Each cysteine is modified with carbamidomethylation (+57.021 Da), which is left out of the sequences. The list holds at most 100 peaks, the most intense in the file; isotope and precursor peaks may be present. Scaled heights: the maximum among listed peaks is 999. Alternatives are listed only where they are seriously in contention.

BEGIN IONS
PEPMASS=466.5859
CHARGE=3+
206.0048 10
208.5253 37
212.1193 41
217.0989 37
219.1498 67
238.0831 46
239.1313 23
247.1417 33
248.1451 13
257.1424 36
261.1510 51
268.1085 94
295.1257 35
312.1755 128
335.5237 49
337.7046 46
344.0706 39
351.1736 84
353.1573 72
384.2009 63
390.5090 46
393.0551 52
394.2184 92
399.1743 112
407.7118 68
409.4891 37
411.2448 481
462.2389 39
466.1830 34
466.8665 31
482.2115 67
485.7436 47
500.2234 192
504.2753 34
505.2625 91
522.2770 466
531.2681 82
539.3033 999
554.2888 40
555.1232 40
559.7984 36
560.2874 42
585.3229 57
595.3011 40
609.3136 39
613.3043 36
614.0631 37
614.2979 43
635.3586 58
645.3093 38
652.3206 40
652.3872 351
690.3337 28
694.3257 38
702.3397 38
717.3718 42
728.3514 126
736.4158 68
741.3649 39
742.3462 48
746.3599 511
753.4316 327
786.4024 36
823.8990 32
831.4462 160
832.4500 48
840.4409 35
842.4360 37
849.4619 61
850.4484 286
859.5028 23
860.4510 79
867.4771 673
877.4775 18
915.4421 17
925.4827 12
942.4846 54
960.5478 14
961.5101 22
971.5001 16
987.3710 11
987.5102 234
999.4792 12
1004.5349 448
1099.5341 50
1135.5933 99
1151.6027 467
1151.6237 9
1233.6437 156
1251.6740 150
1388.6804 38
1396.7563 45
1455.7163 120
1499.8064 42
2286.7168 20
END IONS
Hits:
#1 FVFHNTLQVHR, 0.99
Modified residues: none | Formula: C65H96N20O15 | Share of listed intensity explained: 68% | Bonds covered: 8 of 10 | Protein: RIKEN cDNA B230307C23 gene (B230307C23Rik, A0AA74KUP2) | Location: 165-175 | Peptide ends: one end was not made by the enzyme
What each peak is:
mz,ion
312.18,y(2)
411.24,y(3)
539.30,y(4)
652.39,y(5)
753.43,y(6)
867.48,y(7)
1004.53,y(8)
1151.60,y(9)
247.14,b(2)
531.27,b(4)
645.31,b(5)
746.36,b(6)
987.51,b(8)
522.28,y(4)-NH3
635.36,y(5)-NH3
736.42,y(6)-NH3
849.46,y(7)-H2O
850.45,y(7)-NH3
1233.64,y(10)-NH3
728.35,b(6)-H2O
485.74,b(8)-NH3++
219.15,a(2)
353.16,int(HNT)
384.20,int(VFH)
399.17,int(FHN)
500.22,int(FHNT)
248.15,b(2) 13C

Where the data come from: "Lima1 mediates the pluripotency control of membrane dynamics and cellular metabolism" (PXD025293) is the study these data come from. Sampled organism(s): Mus musculus. Experimental condition: treatment: proximity-dependent biotinylation of Lima1 interactors; extract: anti-biotin antibody enrichment of biotinylated peptides. The proteins had been digested by trypsin. The mass spectrometer was timsTOF Pro. The peak lists were processed by MaxQuant, which moves fragments of known charge to their 1+ m/z.